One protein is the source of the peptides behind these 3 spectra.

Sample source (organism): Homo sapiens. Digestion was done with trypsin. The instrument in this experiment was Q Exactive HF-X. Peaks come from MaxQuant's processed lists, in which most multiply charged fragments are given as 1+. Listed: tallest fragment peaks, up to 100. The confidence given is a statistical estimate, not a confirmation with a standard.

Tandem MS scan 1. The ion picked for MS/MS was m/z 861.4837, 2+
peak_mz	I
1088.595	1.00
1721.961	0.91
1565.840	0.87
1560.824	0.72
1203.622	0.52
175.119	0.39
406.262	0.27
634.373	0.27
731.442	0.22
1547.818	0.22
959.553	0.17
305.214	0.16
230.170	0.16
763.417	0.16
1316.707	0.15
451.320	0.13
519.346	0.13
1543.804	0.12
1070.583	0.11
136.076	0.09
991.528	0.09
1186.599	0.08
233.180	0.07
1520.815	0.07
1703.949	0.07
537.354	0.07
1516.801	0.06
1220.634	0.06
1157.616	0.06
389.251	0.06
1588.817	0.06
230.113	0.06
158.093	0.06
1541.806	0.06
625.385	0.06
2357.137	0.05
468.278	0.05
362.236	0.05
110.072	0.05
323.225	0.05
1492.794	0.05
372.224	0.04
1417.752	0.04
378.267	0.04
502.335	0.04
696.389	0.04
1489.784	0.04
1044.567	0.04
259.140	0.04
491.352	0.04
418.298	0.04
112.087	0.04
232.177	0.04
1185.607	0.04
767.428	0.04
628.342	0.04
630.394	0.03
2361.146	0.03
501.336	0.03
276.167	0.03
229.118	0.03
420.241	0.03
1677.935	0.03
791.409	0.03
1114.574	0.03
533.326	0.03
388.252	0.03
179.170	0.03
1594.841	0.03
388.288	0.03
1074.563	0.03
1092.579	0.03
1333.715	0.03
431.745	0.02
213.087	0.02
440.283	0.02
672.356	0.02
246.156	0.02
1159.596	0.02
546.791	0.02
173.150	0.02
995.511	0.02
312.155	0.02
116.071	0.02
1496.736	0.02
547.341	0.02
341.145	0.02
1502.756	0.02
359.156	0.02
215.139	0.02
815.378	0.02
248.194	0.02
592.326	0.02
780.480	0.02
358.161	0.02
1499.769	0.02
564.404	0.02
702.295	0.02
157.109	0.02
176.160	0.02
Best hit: [+304.2071]-TIN[+0.9840]EVETQILTR
ID confidence: confident
Identified fragments: {"immonium R-17": 112.087, "y1-18": 157.109, "y1-17": 158.093, "y1": 175.119, "internal LT": 215.139, "internal IN[+0.9840]": 229.118, "internal TQ": 230.113, "y2-17": 259.140, "y2": 276.167, "cleaved tag": 305.214, "internal ETQ-18": 341.145, "internal IN[+0.9840]E": 358.161, "internal ETQ": 359.156, "y3-17": 372.224, "a1": 378.267, "y3": 389.251, "b1": 406.262, "a2": 491.352, "b2-18": 501.336, "y4": 502.335, "b2": 519.346, "y5": 630.394, "b3": 634.373, "y6": 731.442, "b4": 763.417, "y8": 959.553, "b6": 991.528, "y9-18": 1070.583, "b7-18": 1074.563, "y9": 1088.595, "b7": 1092.579, "y10-18": 1185.607, "y10-17": 1186.599, "y10": 1203.622, "b8": 1220.634, "y11": 1316.707, "b9": 1333.715, "precursor": 1721.961}

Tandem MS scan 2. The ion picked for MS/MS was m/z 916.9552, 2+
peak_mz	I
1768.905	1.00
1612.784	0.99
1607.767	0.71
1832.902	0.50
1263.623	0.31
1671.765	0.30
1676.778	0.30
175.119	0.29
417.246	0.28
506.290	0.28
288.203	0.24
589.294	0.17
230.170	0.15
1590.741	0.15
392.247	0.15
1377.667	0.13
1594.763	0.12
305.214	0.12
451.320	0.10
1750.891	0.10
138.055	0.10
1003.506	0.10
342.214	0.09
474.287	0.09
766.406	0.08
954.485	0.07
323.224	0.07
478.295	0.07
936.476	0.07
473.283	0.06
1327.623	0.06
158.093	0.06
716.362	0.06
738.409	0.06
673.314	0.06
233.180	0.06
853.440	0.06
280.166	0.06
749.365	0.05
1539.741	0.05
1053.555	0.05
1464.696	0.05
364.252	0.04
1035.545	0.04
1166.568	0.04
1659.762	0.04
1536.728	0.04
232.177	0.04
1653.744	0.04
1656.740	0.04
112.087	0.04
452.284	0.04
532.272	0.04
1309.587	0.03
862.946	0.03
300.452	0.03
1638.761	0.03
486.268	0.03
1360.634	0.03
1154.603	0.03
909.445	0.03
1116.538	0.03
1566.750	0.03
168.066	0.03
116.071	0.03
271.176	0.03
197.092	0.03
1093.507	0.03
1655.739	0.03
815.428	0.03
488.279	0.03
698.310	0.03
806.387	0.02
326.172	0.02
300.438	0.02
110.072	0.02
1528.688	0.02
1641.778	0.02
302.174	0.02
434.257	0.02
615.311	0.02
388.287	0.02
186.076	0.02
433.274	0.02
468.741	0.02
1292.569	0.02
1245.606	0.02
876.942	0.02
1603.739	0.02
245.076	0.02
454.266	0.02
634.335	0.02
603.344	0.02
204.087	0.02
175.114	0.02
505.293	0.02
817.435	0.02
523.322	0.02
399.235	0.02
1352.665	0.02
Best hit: [+304.2071]-SNPYSTVTM[+15.9949]DELR
ID confidence: confident
Identified fragments: {"immonium R-17": 112.087, "y1-17": 158.093, "y1": 175.119, "y2-17": 271.176, "y2": 288.203, "cleaved tag": 305.214, "a1": 364.252, "b1": 392.247, "y3-18": 399.235, "y3": 417.246, "a2": 478.295, "b2-18": 488.279, "b2": 506.290, "y4": 532.272, "b3": 603.344, "y5-64": 615.311, "y6-64": 716.362, "a4": 738.409, "b4": 766.406, "y7-64": 815.428, "b5": 853.440, "b6-18": 936.476, "b6": 954.485, "y9-64": 1003.506, "b7-18": 1035.545, "b7": 1053.555, "b8": 1154.603, "y10-64": 1166.568, "y11-64": 1263.623, "y11": 1327.623, "b10-64": 1352.665, "y12-64": 1377.667, "b11-17": 1528.688, "b12-17": 1641.778, "precursor": 1832.902}

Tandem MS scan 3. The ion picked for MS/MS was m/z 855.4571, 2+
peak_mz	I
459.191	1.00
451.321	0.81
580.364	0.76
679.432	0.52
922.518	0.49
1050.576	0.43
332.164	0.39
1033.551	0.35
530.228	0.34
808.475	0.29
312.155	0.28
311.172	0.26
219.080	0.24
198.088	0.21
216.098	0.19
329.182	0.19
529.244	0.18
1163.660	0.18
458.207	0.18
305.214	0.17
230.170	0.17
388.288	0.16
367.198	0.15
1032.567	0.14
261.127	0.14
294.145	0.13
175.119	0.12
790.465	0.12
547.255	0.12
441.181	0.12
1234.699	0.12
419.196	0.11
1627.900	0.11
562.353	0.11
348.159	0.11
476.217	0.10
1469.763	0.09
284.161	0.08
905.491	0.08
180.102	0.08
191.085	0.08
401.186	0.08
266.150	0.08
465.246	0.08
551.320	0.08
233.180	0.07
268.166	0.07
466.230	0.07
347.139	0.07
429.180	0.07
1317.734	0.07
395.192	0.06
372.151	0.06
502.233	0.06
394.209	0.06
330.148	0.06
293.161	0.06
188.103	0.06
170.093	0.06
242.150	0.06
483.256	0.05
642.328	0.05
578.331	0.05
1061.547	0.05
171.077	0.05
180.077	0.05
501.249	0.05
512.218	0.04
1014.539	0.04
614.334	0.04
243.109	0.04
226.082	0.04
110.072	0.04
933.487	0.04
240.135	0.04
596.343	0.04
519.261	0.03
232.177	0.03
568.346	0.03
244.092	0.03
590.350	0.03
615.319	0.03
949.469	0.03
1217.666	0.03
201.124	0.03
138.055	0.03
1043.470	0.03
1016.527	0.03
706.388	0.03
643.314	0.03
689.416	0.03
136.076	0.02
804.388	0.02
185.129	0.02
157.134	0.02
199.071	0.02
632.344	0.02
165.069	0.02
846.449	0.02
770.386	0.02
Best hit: QSIM[+15.9949]AIQNEVEK[+304.2071]
ID confidence: confident
Identified fragments: {"internal AI-28": 157.134, "internal AI": 185.129, "a2": 188.103, "internal M[+15.9949]A-28": 191.085, "b2-18": 198.088, "b2-17": 199.071, "internal SI": 201.124, "b2": 216.098, "internal M[+15.9949]A": 219.080, "internal NE-18": 226.082, "internal IQ": 242.150, "internal QN": 243.109, "internal NE": 244.092, "internal IM[+15.9949]": 261.127, "cleaved tag": 305.214, "b3-18": 311.172, "b3-17": 312.155, "b3": 329.182, "internal SIM[+15.9949]-18": 330.148, "internal IM[+15.9949]A": 332.164, "internal SIM[+15.9949]": 348.159, "internal QNE": 372.151, "internal SIM[+15.9949]A": 419.196, "y1": 451.321, "b4-18": 458.207, "b4-17": 459.191, "b4": 476.217, "b5-64": 483.256, "a5": 519.261, "b5-18": 529.244, "b5-17": 530.228, "b5": 547.255, "y2-18": 562.353, "y2": 580.364, "b6-64": 596.343, "b6-18": 642.328, "b6-17": 643.314, "y3": 679.432, "b7-18": 770.386, "y4-18": 790.465, "y4": 808.475, "precursor-18^2+": 846.449, "y5-17": 905.491, "y5": 922.518, "y6-18": 1032.567, "y6-17": 1033.551, "y6": 1050.576, "y7": 1163.660, "y8-17": 1217.666, "y8": 1234.699, "y9-64": 1317.734}

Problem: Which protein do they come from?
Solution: Alpha-actinin-2 (ACTN2, P35609).

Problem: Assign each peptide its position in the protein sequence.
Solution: QSIMAIQNEVEK (573-584), SNPYSTVTMDELR (596-608), TINEVETQILTR (734-745).

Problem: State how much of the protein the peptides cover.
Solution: Covered residues: 37/894 (4%).